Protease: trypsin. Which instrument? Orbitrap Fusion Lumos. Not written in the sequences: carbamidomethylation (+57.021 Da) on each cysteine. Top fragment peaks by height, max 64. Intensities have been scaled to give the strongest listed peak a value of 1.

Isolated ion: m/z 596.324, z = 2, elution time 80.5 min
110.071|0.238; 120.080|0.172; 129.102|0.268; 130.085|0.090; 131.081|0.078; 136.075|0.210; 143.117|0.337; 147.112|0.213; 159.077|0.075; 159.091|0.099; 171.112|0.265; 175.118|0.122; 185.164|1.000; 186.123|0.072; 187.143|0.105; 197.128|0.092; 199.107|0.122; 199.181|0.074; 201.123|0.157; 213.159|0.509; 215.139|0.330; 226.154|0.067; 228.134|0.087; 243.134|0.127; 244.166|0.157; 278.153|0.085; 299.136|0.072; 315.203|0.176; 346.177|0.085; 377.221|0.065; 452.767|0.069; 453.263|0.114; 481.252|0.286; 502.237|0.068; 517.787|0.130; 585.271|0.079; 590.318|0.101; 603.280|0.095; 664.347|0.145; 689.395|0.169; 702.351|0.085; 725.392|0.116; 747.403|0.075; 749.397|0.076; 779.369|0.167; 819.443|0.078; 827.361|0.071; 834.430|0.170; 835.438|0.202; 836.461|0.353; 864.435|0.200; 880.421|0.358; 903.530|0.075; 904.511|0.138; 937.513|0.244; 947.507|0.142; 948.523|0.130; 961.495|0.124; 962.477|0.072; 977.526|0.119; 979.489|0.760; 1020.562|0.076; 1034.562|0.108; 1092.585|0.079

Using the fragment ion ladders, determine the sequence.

The neutral mass calculated from the precursor m/z 596.324 and charge 2+ is 1190.633 Da.

y series from the C-terminal end, starting value H2O + H+ (19.018):
y1 147.112: +128.094 = K
y2 278.153: +131.041 = M
y3 377.221: +99.068 = V
y5 664.347: +287.126 = a mass that would fit M + R, or T + W
y6 779.369: +115.022 = D
y7 880.421: +101.052 = T
y8 979.489: +99.068 = V
y9 1092.585: +113.096 = L/I
Remainder from the last y ion to MH+: 99.06 = V

These singly charged ions give only part of the sequence: VLVTD[287.126 Da]VMK. L = Leu or Ile.

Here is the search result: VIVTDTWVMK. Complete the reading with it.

The gap of 287.126 is TW, calculated 287.127.
Whole peptide: calculated 1190.637 Da, measured 1190.633.

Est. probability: 99%
Interpreted peaks:
129.102 y1-H2O
130.085 y1-NH3
147.112 y1
159.091 immonium W
185.164 a2
213.159 b2
278.153 y2
377.221 y3
664.347 y5
779.369 y6
880.421 y7
979.489 y8
1092.585 y9